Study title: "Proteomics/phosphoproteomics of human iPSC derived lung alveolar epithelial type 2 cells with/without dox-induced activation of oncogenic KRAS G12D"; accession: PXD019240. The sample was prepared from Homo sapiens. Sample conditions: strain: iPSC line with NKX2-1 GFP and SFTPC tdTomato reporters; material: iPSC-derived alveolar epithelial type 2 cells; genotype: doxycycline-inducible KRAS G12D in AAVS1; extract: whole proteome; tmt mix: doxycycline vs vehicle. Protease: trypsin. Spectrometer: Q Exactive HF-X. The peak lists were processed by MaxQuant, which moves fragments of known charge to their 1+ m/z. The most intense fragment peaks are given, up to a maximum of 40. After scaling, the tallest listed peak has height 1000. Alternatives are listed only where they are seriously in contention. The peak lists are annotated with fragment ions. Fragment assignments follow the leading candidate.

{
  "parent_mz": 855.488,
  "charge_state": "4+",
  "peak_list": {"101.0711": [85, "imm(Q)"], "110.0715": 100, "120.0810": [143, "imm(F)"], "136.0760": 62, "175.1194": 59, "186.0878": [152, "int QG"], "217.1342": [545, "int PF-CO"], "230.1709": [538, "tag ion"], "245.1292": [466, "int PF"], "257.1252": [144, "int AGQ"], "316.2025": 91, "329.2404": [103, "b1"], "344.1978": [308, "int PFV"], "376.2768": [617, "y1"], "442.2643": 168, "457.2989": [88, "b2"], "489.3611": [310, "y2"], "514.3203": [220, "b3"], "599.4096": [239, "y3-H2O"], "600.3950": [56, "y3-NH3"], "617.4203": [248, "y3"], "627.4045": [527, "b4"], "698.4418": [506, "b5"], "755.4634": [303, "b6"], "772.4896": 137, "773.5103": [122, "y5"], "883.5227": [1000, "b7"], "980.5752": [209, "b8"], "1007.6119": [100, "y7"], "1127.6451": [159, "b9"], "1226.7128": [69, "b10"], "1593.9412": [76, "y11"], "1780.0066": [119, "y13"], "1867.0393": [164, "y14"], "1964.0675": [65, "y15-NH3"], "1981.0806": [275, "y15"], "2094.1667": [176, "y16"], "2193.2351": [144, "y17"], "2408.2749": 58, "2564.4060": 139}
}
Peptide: (+229.16)-VQGIAGQPFVVLNSGEK(+229.16)GGDSFGVQIK(+229.16) [99%]
Modifications: a TMT 6/10/11-plex tag on the N-terminus, a TMT 6/10/11-plex tag on K17 and a TMT 6/10/11-plex tag on K27; Elemental formula: C146[13C]12H255N36[15N]3O44; Calculated monoisotopic mass: 3417.9229 Da; Matched intensity: 91%; Bond coverage: 20 of 26; Source protein: Cingulin (CGN, Q9P2M7); Species: Homo sapiens; Residues the ladder does not order: G15-E16, K17-D20, S21-F22, G23-V24